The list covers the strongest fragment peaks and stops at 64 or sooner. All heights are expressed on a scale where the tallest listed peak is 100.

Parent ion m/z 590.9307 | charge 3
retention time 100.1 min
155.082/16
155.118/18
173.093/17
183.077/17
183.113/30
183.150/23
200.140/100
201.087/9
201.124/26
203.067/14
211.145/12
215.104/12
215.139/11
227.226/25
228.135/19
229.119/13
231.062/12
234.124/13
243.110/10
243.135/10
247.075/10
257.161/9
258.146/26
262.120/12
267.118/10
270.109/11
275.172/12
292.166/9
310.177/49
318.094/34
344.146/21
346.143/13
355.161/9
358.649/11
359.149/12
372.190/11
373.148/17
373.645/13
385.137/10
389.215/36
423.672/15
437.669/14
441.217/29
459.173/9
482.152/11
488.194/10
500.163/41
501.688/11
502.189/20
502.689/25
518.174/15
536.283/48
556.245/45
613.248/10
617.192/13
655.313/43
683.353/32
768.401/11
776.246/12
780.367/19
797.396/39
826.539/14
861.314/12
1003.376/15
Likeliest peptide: EASDDLDDLNFFNQK, probability 99%
Molecular formula: C76H111N19O30; Mass error: -2.3 ppm; Explained intensity: 35%; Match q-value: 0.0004; Protein match: Eukaryotic translation initiation factor 2 subunit 2 (eif2s2, Q6NY78); Protein positions: 65-79; Organism: Danio rerio; Measured neutral mass: 1769.770 Da
Assigned peaks: 173.093 is a2 | 183.077 is b2-H2O | 201.087 is b2 | 257.161 is y2-H2O | 258.146 is y2-NH3 | 270.109 is b3-H2O | 275.172 is y2 | 318.094 is SDD internal | 344.146 is DDL internal | 372.190 is y3-NH3 | 385.137 is b4-H2O | 389.215 is y3 | 459.173 is DDLD internal | 500.163 is b5-H2O | 518.174 is b5 | 536.283 is y4 | 613.248 is b6-H2O | 683.353 is y5 | 780.367 is y6-NH3 | 797.396 is y6 | 861.314 is b8

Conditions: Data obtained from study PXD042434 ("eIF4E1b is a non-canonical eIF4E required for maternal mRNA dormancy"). The analysed material came from Danio rerio. Proteolytic enzyme: trypsin. Spectra were acquired by HCD fragmentation.